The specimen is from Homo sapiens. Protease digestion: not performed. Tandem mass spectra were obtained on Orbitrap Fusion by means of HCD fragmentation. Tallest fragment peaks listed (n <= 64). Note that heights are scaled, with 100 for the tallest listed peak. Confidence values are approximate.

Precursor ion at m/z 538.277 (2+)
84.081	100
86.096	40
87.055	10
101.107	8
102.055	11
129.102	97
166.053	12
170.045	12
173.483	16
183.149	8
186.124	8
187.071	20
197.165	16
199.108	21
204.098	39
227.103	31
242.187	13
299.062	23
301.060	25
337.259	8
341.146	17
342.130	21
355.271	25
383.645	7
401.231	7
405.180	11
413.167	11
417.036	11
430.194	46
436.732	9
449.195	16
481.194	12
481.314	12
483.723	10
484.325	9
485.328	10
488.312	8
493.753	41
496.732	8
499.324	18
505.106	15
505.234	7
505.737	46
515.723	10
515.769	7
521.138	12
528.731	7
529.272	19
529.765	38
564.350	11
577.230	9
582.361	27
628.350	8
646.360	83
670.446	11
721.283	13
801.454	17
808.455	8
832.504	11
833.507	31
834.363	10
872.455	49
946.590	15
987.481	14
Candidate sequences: {"KLLGSM(ox)PENA": 0.99}
Modifications: oxidation on M6
Monoisotopic mass: 1074.5379 Da
Bond coverage: 6 of 9
Source protein: Condensin complex subunit 3 (NCAPG, Q9BPX3)
Organism: Homo sapiens
Observed mass: 1074.539 Da
Residues the ladder does not order: K1-L2, G4-S5, P7-E8
Fragment assignments: [(84.081, "imm K-NH3"), (86.096, "imm L/I"), (87.055, "imm N"), (101.107, "a(1)"), (102.055, "imm E"), (187.071, "y(2)-NH3"), (204.098, "y(2)"), (242.187, "b(2)"), (337.259, "b(3)-H2O"), (341.146, "internal-PEN"), (355.271, "b(3)"), (405.180, "internal-LGSM(ox)"), (413.167, "y(4)-NH3"), (430.194, "y(4)"), (436.732, "b(8)^2"), (481.314, "b(5)-H2O"), (493.753, "b(9)^2"), (499.324, "b(5)"), (529.272, "precursor-H2O^2"), (529.765, "precursor-NH3^2"), (577.230, "y(5)"), (582.361, "b(6)-CH4SO"), (628.350, "b(6)-H2O"), (646.360, "b(6)"), (721.283, "y(7)"), (808.455, "b(8)-CH4SO"), (834.363, "y(8)"), (872.455, "b(8)")]